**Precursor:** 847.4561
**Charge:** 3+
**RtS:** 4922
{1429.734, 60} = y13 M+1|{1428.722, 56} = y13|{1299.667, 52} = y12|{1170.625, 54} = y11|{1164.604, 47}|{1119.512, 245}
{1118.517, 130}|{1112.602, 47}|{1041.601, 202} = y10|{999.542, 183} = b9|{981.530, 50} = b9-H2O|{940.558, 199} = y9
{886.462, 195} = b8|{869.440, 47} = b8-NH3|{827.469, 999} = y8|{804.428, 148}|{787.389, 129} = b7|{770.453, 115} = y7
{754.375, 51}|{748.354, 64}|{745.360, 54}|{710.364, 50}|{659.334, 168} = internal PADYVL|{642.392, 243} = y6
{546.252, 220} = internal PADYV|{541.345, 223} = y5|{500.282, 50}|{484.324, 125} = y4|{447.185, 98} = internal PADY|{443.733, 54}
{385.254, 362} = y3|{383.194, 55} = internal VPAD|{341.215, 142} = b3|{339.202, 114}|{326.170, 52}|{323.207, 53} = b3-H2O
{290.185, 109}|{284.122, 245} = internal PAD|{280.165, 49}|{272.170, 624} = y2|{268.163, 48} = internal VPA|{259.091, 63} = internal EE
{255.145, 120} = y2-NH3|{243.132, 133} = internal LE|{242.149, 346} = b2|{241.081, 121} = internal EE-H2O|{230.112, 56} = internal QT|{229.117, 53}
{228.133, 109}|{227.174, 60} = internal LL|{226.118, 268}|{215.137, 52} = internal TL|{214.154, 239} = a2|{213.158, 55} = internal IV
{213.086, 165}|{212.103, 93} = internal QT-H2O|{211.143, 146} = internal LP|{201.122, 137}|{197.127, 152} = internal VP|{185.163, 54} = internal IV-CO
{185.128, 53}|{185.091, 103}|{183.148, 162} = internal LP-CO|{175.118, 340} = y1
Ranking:
- QIVPADYVLLEEETLGQTGVLPR: 99%
Mass error: -2.7 ppm
Explained intensity: 77%
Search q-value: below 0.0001
Protein match: 1-alkyl-2-acetylglycerophosphocholine esterase (PTTT1_LOCUS43594, A0A8J9SGI0)
Protein's organism: Phaeodactylum tricornutum
Neutral mass: 2539.346 Da
Residues the ladder does not order: Q1-I2, P4-Y7

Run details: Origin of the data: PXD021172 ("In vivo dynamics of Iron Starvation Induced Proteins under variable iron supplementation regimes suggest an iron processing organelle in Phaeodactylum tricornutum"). The sample is from Phaeodactylum tricornutum. Conditions of this sample: material: cells. Enzyme used for proteolysis: trypsin. Tandem mass spectra were obtained on Q Exactive Plus.